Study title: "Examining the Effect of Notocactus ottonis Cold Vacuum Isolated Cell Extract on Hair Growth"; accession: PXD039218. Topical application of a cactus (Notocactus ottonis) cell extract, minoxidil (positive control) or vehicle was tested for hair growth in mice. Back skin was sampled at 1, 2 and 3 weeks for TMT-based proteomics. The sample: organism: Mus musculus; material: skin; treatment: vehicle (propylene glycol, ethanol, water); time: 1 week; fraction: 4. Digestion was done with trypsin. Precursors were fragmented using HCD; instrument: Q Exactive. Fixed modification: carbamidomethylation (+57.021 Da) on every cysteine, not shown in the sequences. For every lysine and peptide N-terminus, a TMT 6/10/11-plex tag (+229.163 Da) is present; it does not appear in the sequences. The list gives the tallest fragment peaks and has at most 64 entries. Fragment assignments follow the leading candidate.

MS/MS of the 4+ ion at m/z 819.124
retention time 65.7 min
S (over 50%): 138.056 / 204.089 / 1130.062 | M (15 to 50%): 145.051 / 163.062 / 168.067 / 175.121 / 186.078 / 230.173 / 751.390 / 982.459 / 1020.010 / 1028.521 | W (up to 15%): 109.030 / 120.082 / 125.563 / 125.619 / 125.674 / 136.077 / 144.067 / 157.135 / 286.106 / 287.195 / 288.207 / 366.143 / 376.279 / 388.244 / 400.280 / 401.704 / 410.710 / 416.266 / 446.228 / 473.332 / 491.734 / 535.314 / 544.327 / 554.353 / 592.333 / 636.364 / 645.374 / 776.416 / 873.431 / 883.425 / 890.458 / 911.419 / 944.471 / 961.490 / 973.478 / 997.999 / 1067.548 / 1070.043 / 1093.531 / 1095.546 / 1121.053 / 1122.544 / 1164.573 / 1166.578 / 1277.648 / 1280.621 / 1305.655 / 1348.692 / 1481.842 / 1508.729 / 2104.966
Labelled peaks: 120.08 (imm(F)), 138.06 (HexNAc fragment), 144.07 (HexNAc fragment), 168.07 (HexNAc-2H2O), 175.12 (y1), 186.08 (HexNAc-H2O), 204.09 (HexNAc), 230.17 (cleaved tag), 287.20 (b1), 288.21 (y2), 366.14 (HexHexNAc), 388.24 (b2), 416.27 (y3), 535.31 (b3), 544.33 (y4), 636.36 (b4), 645.37 (y5), 751.39 (b5), 776.42 (y6), 873.43 (y7-NH3), 883.43 (a6), 890.46 (y7), 911.42 (b6), 944.47 (y8-NH3), 961.49 (y8), 982.46 (b7), 1028.52 (Y0^2), 1067.55 (a8), 1095.55 (b8), 1130.06 (Y1^2), 1166.58 (b9), 1280.62 (b10), 1305.66 (y11)
Best candidate: GTFTDCALANMTQQIR with an N-glycan of about 1216 Da, composition not settled, taking the precursor as the M+1 isotope peak [fairly high, 90%]